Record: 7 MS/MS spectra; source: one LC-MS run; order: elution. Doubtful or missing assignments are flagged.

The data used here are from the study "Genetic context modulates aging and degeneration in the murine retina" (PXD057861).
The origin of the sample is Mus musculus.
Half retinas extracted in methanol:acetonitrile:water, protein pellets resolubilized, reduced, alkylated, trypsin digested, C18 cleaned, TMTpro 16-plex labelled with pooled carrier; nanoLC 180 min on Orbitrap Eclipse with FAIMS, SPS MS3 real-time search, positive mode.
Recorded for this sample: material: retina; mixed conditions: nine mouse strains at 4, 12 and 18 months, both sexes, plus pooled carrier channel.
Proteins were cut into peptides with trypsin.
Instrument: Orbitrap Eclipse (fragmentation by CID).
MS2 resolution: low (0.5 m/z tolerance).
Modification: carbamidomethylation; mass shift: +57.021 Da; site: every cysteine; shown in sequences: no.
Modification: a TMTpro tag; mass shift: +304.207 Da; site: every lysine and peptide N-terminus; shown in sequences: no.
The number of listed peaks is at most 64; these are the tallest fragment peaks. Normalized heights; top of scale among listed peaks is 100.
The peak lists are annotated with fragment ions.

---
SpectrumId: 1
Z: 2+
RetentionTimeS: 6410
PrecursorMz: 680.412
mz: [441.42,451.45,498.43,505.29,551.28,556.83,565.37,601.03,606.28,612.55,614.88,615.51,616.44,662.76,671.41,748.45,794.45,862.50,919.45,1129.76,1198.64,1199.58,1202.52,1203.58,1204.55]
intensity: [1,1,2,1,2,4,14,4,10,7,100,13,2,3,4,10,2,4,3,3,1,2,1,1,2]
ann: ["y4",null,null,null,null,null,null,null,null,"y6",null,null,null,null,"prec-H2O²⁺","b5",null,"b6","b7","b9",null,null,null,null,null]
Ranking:
- TVSGVNGPLVI 0.90
Backbone bonds with an ion: 4 of 10 | Taxon: Mus musculus

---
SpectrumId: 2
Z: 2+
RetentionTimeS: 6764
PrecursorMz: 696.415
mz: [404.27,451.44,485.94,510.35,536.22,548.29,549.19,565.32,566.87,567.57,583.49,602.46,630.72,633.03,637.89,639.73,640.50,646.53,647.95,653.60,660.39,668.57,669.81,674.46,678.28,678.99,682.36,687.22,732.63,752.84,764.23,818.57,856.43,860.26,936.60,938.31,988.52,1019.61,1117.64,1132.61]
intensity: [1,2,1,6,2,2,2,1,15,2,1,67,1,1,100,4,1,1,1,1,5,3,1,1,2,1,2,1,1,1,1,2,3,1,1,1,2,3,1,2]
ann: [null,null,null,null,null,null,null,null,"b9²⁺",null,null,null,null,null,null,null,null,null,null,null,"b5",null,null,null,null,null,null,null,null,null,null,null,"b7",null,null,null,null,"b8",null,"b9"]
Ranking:
- VGAGAPVYLAAV 0.90
Backbone bonds with an ion: 4 of 11

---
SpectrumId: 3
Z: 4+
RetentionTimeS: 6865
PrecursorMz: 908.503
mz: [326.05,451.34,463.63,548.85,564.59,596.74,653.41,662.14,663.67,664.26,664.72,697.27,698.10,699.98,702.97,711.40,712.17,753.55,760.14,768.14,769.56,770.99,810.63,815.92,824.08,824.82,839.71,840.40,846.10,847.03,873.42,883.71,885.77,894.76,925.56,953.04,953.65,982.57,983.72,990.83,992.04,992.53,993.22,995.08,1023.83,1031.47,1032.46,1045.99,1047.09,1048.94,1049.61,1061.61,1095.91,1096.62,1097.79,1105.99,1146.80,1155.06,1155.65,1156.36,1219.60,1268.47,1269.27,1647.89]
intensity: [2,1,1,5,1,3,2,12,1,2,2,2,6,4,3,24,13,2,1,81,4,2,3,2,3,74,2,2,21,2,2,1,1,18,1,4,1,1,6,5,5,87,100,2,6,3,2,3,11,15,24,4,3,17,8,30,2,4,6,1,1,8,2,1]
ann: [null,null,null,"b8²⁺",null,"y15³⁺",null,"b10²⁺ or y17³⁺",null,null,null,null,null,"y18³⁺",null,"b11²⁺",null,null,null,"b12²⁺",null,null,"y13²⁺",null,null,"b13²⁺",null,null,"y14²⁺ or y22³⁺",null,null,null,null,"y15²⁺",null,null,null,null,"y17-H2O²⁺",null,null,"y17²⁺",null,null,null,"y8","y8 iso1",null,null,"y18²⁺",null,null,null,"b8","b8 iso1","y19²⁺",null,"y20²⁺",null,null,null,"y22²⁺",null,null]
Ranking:
- HIADLAGNPEVILPVPAFNVIN(deam)GGSHAGNK 0.75
- HIADLAGNPEVILPVPAFNVINGGSHAGN(deam)K 0.20
Localization is not certain.

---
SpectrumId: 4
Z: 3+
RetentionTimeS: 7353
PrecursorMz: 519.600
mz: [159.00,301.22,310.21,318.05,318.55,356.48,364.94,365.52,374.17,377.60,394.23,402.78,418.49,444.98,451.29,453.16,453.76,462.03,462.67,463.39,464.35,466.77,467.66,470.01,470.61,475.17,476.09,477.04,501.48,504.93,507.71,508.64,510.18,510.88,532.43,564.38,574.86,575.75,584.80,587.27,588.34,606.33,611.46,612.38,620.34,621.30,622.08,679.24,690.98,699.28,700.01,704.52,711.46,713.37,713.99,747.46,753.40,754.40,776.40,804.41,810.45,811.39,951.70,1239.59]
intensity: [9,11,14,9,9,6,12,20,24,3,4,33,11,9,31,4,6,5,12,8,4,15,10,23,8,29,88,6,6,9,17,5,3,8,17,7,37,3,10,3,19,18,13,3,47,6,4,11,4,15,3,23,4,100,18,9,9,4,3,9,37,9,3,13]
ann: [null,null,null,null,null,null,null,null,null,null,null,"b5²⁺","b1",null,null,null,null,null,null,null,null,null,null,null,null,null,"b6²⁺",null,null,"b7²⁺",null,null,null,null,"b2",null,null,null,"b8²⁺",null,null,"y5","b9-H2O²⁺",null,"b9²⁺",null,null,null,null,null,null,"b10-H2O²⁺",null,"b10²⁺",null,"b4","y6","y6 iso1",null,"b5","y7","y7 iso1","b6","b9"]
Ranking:
- LNSQGFGCAWL 0.90
Backbone bonds with an ion: 9 of 10 | Taxon: Mus musculus

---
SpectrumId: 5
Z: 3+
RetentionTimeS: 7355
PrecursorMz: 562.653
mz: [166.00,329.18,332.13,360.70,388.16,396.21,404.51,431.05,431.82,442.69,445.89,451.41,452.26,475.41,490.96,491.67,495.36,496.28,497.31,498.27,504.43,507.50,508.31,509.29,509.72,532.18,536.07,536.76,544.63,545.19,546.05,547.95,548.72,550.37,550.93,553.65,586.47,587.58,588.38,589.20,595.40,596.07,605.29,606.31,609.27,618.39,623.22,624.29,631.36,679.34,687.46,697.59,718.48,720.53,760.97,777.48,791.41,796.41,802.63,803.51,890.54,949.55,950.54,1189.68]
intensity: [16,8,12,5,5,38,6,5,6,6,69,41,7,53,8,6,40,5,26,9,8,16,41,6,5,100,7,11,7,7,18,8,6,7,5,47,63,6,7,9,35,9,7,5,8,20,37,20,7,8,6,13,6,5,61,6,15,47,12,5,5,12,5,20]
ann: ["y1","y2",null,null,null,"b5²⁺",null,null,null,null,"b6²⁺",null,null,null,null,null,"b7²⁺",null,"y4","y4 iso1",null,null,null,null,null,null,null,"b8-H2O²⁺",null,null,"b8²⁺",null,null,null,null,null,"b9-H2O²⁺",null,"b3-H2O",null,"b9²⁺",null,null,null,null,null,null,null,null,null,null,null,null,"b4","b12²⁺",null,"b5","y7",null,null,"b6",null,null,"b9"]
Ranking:
- TVTNAVVTVPAYF 0.90
Backbone bonds with an ion: 8 of 12 | Taxon: Mus musculus

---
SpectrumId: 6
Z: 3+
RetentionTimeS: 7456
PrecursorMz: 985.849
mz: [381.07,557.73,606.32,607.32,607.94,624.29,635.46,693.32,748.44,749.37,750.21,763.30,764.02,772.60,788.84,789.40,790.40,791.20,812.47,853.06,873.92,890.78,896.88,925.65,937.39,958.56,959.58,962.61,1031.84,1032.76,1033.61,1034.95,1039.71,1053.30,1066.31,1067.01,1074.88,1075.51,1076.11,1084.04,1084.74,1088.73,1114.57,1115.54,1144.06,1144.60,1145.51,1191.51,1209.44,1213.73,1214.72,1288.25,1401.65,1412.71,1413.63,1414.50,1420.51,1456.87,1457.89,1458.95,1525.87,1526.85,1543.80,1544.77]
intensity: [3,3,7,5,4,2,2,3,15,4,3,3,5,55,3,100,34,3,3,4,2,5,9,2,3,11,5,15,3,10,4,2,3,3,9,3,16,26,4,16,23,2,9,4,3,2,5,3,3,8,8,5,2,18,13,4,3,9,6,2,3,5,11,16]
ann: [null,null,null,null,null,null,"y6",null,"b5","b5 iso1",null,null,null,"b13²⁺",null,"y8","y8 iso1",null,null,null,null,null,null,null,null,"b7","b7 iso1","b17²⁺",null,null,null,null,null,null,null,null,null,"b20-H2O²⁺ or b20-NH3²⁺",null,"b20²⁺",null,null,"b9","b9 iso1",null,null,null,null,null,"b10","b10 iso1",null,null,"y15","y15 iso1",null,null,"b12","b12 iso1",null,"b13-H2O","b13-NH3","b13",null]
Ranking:
- SLDGAPIGVVDQSPPGEGSVPGPGVISY 0.90
Backbone bonds with an ion: 9 of 27 | Taxon: Mus musculus

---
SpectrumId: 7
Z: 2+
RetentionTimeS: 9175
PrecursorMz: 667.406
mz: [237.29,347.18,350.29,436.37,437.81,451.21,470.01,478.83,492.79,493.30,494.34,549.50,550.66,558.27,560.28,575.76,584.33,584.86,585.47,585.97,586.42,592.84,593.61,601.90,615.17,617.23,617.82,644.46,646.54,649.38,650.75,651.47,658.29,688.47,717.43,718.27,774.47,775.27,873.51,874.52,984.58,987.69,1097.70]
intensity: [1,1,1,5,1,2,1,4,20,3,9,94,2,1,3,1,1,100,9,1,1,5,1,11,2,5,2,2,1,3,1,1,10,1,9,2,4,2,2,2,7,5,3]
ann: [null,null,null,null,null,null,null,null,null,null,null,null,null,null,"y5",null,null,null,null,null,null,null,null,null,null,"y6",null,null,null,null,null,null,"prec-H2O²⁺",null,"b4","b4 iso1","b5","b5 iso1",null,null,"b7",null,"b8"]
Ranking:
- LDLAGPLLAF 0.90
Backbone bonds with an ion: 4 of 9 | Taxon: Mus musculus